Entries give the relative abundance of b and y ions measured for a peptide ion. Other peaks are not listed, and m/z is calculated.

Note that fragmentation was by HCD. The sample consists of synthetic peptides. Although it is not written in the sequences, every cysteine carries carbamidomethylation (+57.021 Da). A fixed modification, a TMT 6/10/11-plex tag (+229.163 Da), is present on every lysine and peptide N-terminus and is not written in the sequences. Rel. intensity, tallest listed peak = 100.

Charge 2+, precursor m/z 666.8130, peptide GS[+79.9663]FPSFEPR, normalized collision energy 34
175.119 / 11% y1, 272.172 / 100% y2, 287.192 / 7% b1, 401.214 / 2% y3, 454.190 / 6% b2, 548.283 / 1% y4, 601.258 / 2% b3, 635.315 / 2% y5,
732.367 / 13% y6, 785.343 / 1% b5, 879.436 / 13% y7, 932.412 / 1% b6, 1061.454 / 9% b7

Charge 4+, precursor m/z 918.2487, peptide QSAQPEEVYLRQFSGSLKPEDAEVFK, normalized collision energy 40
120.081 / 10% immonium F, 358.229 / 48% b1, 376.276 / 56% y1, 445.261 / 29% b2, 516.298 / 36% b3, 523.344 / 47% y2, 622.413 / 31% y3, 644.357 / 100% b4,
741.409 / 3% b5, 751.455 / 14% y4, 760.940 / 7% y9++, 765.909 / 8% b11++, 817.482 / 4% y10++, 822.492 / 63% y5, 836.460 / 16% b18+++, 860.998 / 2% y11++,
870.452 / 16% b6, 889.509 / 7% y12++, 891.167 / 4% y19+++, 903.473 / 4% b13++, 911.825 / 3% b20+++, 933.025 / 11% y13++, 937.519 / 18% y6, 950.168 / 16% b21+++,
975.500 / 3% b15++, 999.494 / 33% b7, 1009.546 / 9% y22+++, 1016.861 / 3% b23+++, 1019.016 / 4% b16++, 1066.562 / 8% y7, 1070.588 / 10% y15++, 1075.558 / 12% b17++,
1098.563 / 18% b8, 1104.922 / 4% y25+++, 1163.615 / 65% y8, 1261.626 / 10% b9, 1374.710 / 5% b10, 1424.748 / 5% b21++, 1513.816 / 5% y22++

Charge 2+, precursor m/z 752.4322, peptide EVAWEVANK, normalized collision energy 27
359.213 / 93% b1, 376.276 / 41% y1, 458.281 / 100% b2, 490.319 / 63% y2, 529.318 / 100% b3, 561.356 / 94% y3, 660.424 / 84% y4, 715.398 / 68% b4,
789.467 / 89% y5, 844.440 / 82% b5, 943.509 / 50% b6, 975.546 / 67% y6, 1014.546 / 43% b7, 1046.583 / 64% y7, 1128.589 / 17% b8, 1145.652 / 40% y8

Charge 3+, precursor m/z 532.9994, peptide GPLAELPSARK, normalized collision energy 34
287.192 / 11% b1, 302.211 / 2% y3++, 376.276 / 9% y1, 384.244 / 1% b2, 394.253 / 8% y5++, 450.795 / 100% y6++, 497.328 / 8% b3, 550.835 / 4% y8++,
568.366 / 16% b4, 607.377 / 2% y9++, 611.361 / 3% b10++, 655.903 / 11% y10++, 697.408 / 53% b5, 787.499 / 6% y5, 810.492 / 9% b6, 900.583 / 1% y6,
1100.662 / 1% y8

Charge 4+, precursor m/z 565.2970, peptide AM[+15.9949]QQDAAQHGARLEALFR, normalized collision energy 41
175.119 / 87% y1, 301.207 / 98% b1, 322.187 / 7% y2, 390.556 / 23% y10+++, 448.243 / 100% b2, 488.290 / 9% y8++, 506.309 / 39% y4, 516.801 / 90% y9++,
576.301 / 42% b3, 585.331 / 84% y10++, 635.351 / 16% y5, 649.360 / 45% y11++, 684.878 / 44% y12++, 720.397 / 50% y13++, 748.435 / 21% y6, 777.910 / 27% y14++,
819.387 / 14% b5, 890.424 / 7% b6

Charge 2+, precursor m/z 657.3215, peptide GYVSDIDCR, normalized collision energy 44
175.119 / 24% y1, 287.192 / 16% b1, 335.150 / 100% y2, 450.255 / 22% b2, 549.323 / 10% b3, 563.261 / 12% y4, 636.355 / 5% b4, 751.382 / 33% b5,
765.320 / 2% y6, 864.466 / 2% b6, 979.493 / 7% b7

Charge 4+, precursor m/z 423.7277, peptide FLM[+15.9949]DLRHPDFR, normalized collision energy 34
175.119 / 7% y1, 267.637 / 100% y4++, 314.175 / 33% y7+++, 322.187 / 79% y2, 336.167 / 2% y5++, 377.239 / 33% b1, 414.217 / 4% y6++, 437.214 / 42% y3,
439.224 / 1% y10+++, 470.759 / 12% y7++, 490.323 / 20% b2, 511.289 / 21% b6++, 528.273 / 8% y8++, 534.267 / 12% y4, 579.818 / 5% b7++, 601.790 / 1% y9++,
671.326 / 2% y5, 752.385 / 5% b4

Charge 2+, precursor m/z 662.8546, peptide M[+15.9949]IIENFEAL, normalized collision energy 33
132.102 / 24% y1, 203.139 / 34% y2, 377.206 / 5% b1, 490.290 / 24% b2, 603.374 / 55% b3, 732.416 / 36% b4, 846.459 / 100% b5, 993.528 / 22% b6,
1122.570 / 17% b7, 1193.607 / 3% b8

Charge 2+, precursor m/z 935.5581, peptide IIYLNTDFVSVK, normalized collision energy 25
343.254 / 100% b1, 376.276 / 50% y1, 456.338 / 100% b2, 562.376 / 50% y3, 808.513 / 50% y5, 1062.603 / 50% b7

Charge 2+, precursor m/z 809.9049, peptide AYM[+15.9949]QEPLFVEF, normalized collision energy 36
166.086 / 15% y1, 295.129 / 3% y2, 301.207 / 8% b1, 394.197 / 5% y3, 464.271 / 19% b2, 611.306 / 43% b3, 739.365 / 33% b4, 868.407 / 100% b5,
965.460 / 7% b6, 1078.544 / 35% b7, 1225.612 / 12% b8, 1324.681 / 1% b9